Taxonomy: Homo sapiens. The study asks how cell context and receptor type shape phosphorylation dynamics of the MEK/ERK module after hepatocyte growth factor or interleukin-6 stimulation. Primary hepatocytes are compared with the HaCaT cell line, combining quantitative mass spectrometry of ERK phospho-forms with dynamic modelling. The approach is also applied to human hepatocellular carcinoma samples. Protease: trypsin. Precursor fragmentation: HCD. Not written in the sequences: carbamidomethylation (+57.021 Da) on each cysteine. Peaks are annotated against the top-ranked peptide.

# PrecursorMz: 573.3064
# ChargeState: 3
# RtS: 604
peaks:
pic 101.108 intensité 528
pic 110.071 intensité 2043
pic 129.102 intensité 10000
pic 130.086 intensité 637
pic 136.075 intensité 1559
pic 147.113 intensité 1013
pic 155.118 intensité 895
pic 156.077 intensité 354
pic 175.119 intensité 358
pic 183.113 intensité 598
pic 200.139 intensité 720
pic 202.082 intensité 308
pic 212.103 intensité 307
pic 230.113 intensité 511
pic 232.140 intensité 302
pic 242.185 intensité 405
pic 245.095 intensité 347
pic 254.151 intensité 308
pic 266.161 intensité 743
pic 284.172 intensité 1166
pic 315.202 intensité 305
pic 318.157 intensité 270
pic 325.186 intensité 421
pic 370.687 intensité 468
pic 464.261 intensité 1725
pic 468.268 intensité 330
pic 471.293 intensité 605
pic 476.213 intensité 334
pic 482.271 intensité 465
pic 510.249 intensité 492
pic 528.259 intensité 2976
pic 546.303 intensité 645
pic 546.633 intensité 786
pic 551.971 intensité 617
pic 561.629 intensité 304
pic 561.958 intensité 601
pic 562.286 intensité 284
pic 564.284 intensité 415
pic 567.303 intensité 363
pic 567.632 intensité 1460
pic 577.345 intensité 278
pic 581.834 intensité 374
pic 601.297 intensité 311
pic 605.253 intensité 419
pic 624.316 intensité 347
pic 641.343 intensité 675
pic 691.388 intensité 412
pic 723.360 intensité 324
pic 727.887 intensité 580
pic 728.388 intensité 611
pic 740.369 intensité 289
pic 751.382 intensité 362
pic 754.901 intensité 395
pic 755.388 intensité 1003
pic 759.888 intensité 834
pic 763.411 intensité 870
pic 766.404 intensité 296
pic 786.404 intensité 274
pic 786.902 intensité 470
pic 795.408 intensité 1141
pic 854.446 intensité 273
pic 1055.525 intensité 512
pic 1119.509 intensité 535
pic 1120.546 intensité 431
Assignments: a1 (101.108) | immonium H (110.071) | y1-H2O (129.102) | y1-NH3 (130.086) | immonium Y (136.075) | y1 (147.113) | b2-NH3 (183.113) | b2 (200.139) | internal SN (202.082) | internal AAS-H2O (212.103) | internal AAS (230.113) | internal LK (242.185) | internal PM[+15.9949] (245.095) | b3-NH3 (254.151) | y2-H2O (266.161) | y2 (284.172) | internal NLP (325.186) | y4-CH4SO (464.261) | b5 (471.293) | b9²⁺ (482.271) | y4-H2O (510.249) | y4 (528.259) | p-CH4SO³⁺ (551.971) | p-H2O³⁺ (567.303) | p-NH3³⁺ (567.632) | y5-CH4SO (577.345) | y10²⁺ (624.316) | y5 (641.343) | y6-CH4SO (691.388) | y13-CH4SO²⁺ (727.887) | y13-CH4SO²⁺ M+1 (728.388) | y13-NH3²⁺ (751.382) | y6 (755.388) | y13²⁺ (759.888) | y14-CH4SO²⁺ (763.411) | b14²⁺ (786.404) | y14-NH3²⁺ (786.902) | y14²⁺ (795.408) | y7-CH4SO (854.446) | y9-CH4SO (1055.525)
Top candidate: KAASLKSNYNLPM[+15.9949]HK
Probability: 99%
PTMs: oxidation on M13; Precursor error: -0.4 ppm; Explained intensity: 80%; Bond coverage: 8 of 14; Organism: Homo sapiens; Measured neutral mass: 1716.897 Da